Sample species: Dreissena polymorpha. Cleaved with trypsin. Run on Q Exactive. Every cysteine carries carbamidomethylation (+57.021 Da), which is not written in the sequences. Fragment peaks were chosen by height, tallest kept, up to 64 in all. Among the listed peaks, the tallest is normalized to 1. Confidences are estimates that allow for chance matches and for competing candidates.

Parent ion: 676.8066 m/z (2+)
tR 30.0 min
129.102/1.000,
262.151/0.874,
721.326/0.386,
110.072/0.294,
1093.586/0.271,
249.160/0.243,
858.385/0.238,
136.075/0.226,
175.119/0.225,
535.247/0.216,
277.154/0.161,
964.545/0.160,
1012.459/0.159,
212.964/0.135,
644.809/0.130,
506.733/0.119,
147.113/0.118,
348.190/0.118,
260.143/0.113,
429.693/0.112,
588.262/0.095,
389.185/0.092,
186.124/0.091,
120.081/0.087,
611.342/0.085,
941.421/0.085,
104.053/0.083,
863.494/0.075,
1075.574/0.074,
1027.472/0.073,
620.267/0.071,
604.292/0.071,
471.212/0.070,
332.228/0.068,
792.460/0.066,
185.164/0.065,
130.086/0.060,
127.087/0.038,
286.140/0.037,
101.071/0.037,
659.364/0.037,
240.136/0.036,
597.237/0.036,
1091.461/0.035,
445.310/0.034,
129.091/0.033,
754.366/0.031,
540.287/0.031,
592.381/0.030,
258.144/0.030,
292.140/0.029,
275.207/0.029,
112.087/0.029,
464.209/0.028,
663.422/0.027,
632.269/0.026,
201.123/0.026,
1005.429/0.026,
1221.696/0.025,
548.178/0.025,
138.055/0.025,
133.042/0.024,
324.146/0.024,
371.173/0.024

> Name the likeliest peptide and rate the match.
{"IYAM(ox)HWASDSR": "confident, 99%"}

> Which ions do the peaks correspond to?
immonium M (104.053), immonium H (110.072), immonium R-NH3 (112.087), immonium Y (136.075), y1 (175.119), a2 (249.160), y2 (262.151), b2 (277.154), internal HW (324.146), b3 (348.190), y7^2 (429.693), y4 (464.209), y5 (535.247), y10-CH4SO^2 (588.262), y10^2 (620.267), prec-CH4SO^2 (644.809), y6 (721.326), b6-CH4SO (754.366), y7 (858.385), y8-CH4SO (941.421), y8 (1005.429), y9-CH4SO (1012.459), b9 (1091.461)

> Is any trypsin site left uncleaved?
Zero.